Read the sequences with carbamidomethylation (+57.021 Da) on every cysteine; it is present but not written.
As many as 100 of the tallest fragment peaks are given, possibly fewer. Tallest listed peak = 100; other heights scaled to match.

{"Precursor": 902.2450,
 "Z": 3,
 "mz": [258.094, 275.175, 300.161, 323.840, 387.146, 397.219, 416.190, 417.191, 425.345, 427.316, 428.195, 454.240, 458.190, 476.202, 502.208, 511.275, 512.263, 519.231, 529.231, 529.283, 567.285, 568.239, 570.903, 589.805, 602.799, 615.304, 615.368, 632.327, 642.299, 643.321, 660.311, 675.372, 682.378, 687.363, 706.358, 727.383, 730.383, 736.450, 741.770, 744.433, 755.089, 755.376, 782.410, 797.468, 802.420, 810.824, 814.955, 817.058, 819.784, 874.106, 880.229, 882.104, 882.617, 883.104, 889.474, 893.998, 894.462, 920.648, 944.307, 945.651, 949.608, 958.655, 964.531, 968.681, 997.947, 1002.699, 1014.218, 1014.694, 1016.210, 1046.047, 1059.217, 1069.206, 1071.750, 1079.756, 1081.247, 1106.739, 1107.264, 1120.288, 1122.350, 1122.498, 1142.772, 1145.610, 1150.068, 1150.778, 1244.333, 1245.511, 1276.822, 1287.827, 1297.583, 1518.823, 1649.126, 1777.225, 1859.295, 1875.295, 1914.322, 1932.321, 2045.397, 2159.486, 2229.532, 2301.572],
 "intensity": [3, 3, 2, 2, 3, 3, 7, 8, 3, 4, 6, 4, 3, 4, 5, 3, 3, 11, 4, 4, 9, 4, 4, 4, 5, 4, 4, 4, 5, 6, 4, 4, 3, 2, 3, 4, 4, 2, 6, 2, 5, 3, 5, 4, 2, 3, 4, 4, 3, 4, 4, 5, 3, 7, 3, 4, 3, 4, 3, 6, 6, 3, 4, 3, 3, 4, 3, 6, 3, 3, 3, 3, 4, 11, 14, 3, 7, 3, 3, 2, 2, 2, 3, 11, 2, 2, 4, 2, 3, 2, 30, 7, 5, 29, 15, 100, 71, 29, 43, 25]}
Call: MSWAALLGLLAVLLLLLLLLSRRR
Conf.: 0.90
Calculated mass: 2703.7077 Da | Mass error: +2.0 ppm | Matched intensity: 49% | Backbone bonds with an ion: 7 of 23 | Residues whose order the peaks leave open: M1-W3, A11-R24
Annotation:
| m/z | ion |
|---|---|
| 387.15 | b3-18 |
| 416.19 | int(SWAA) |
| 458.19 | b4-18 |
| 476.20 | b4 |
| 529.23 | b5-18 |
| 642.30 | b6-18 |
| 660.31 | b6 |
| 755.38 | b7-18 |
| 1014.22 | y18-18^2 |
| 1014.69 | y18-17^2 |
| 1079.76 | y19^2 |
| 1106.74 | y20-17^2 |
| 1150.78 | y21^2 |
| 1649.13 | y14 |
| 1875.30 | y16 |
| 1914.32 | y17-18 |
| 1932.32 | y17 |
| 2045.40 | y18 |
| 2229.53 | y20 |

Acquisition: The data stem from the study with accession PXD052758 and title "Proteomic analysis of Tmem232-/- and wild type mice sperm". The sample comes from Mus musculus. Sample details: material: sperm from caudal epididymis; time: 8 weeks old; multiplexed genotypes: Tmem232 knockout and wild type. The protein sample was treated with trypsin for digestion. Data acquired on timsTOF Pro. These are deconvoluted peaks, so an ion of higher charge, the precursor included, can appear at its 1+ m/z.